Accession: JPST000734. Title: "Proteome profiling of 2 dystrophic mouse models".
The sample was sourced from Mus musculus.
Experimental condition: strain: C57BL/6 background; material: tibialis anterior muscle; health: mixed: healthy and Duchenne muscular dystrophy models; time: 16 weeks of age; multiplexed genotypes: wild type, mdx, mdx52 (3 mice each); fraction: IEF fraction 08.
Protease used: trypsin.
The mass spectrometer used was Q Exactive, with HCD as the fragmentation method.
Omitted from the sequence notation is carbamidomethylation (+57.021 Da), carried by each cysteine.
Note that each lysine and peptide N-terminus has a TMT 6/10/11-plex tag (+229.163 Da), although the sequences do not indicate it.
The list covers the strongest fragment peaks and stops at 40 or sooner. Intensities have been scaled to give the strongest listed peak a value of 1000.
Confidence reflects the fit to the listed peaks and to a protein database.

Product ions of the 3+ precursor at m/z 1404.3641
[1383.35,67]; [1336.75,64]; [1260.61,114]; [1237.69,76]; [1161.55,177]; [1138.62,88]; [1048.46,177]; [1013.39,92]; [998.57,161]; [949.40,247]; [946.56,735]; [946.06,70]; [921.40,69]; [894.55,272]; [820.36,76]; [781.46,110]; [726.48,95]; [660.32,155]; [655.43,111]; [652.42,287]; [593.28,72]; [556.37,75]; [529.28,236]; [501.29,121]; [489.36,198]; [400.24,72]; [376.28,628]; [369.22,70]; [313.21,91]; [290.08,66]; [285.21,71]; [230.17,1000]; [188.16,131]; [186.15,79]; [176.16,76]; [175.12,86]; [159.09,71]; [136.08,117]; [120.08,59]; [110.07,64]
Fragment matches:
- y1 +K, 376.28
- y2 +L, 489.36
- y3 +Y, 652.42
- y4 +E, 781.46
- y5 +I, 894.55
- y7 +ED, 1138.62
- y8 +V, 1237.69
- y9 +V, 1336.75
- y12^2 +PTK, 946.56
- b3 +M(ox)SE, 593.28
- b6 +MCE, 1013.39
- b2-CH4SO, 400.24
- b3-CH4SO, 529.28
- b4-CH4SO, 660.32
- b5-CH4SO, 820.36
- b6-CH4SO, 949.40
- b7-CH4SO, 1048.46
- b8-CH4SO, 1161.55
- b9-CH4SO, 1260.61
- internal CE, 290.08
- internal PTK, 556.37
- internal PTKV, 655.43
- imm Y, 136.08
- imm W, 159.09
- whole tag, 230.17
Leading candidate: M(ox)SEMCEVLVYDSWEAEDPTKVVEDIEYLK (very likely) / MSEM(ox)CEVLVYDSWEAEDPTKVVEDIEYLK (long shot)
Too few site-determining ions to place the modification firmly.
Modified residues: oxidation on M1
Chemical formula: C178[13C]12H295N36[15N]3O61S3
Precursor mass error: +1.1 ppm
Intensity explained: 80%
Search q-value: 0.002
Species: Mus musculus
Neutral mass: 4210.070 Da
Residues the ladder does not order: M1-E3, M4-E6, V7-D17, P18-K20, E23-D24